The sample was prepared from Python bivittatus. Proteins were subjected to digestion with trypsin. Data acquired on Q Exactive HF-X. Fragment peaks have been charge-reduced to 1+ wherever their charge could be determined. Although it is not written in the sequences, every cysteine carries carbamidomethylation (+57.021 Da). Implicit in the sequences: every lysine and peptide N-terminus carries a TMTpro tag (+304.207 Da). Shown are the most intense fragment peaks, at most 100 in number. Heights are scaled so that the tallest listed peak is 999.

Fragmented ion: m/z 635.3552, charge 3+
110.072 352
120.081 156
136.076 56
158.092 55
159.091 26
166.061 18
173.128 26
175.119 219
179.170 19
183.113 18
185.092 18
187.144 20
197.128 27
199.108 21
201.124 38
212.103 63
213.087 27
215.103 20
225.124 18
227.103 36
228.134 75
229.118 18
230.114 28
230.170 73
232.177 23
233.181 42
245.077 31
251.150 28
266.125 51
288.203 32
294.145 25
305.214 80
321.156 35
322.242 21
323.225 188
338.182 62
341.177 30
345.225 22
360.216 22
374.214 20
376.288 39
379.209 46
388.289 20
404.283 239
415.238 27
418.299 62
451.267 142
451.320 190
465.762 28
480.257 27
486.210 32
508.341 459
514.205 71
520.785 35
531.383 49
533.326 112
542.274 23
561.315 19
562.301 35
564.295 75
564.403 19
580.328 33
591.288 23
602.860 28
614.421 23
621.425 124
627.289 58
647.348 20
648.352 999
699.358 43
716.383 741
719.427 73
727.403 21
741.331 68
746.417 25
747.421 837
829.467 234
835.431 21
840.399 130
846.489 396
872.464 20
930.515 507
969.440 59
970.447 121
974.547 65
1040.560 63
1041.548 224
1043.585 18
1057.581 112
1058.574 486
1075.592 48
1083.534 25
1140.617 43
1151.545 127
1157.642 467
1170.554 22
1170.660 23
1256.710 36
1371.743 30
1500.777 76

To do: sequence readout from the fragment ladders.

With a charge of 3+, the precursor at m/z 635.3552 amounts to 1903.044 Da as a neutral molecule.

y series from the C-terminal end, starting value H2O + H+ (19.018):
y1 175.119: +156.101 = R
y2 338.182: +163.063 = Y
y3 451.267: +113.085 = L/I
y5 716.383: +265.116 = a gap that could be H + Q
y6 829.467: +113.084 = L/I
y7 930.515: +101.048 = T
y8 1058.574: +128.059 = Q
y9 1157.642: +99.068 = V
y10 1256.710: +99.068 = V
y11 1371.743: +115.033 = D
y12 1500.777: +129.034 = E
Difference between MH+ and the last y ion: 403.27 = V with the terminal +304.21

We read the b series from the N-terminus, starting from a proton (1.007):
b1 404.283: +403.276 = V with the terminal +304.21
b2 533.326: +129.043 = E
b3 648.352: +115.026 = D
b4 747.421: +99.069 = V
b5 846.489: +99.068 = V
b6 974.547: +128.058 = Q
b7 1075.592: +101.045 = T

Sequence with mass gaps: VEDVVQTL<265.116>LYR. L = Leu or Ile.

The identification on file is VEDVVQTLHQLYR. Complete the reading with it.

Gap 265.116 -> HQ (265.117)
Whole peptide: calculated 1903.049 Da, measured 1903.044.

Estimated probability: 0.99
Fragment assignments: 110.072 is H immonium, 136.076 is Y immonium, 158.092 is y(1)-NH3, 175.119 is y(1), 212.103 is int. QT-H2O, 215.103 is int. DV, 228.134 is int. VQ, 230.114 is int. QT, 245.077 is int. ED, 251.150 is int. LH, 266.125 is int. HQ, 305.214 is cleaved tag, 321.156 is y(2)-NH3, 338.182 is y(2), 376.288 is a(1), 379.209 is int. LHQ, 404.283 is b(1), 415.238 is y(6) 2+, 451.267 is y(3), 465.762 is y(7) 2+, 480.257 is int. QTLH, 520.785 is y(8)-H2O 2+, 533.326 is b(2), 542.274 is int. HQLY, 561.315 is y(4)-H2O, 562.301 is y(4)-NH3, 648.352 is b(3), 699.358 is y(5)-NH3, 716.383 is y(5), 719.427 is a(4), 727.403 is b(10) 2+, 747.421 is b(4), 829.467 is y(6), 846.489 is b(5), 930.515 is y(7), 974.547 is b(6), 1040.560 is y(8)-H2O, 1041.548 is y(8)-NH3, 1057.581 is b(7)-H2O, 1058.574 is y(8), 1075.592 is b(7), 1140.617 is y(9)-NH3, 1157.642 is y(9), 1170.660 is b(8)-H2O, 1256.710 is y(10), 1371.743 is y(11), 1500.777 is y(12)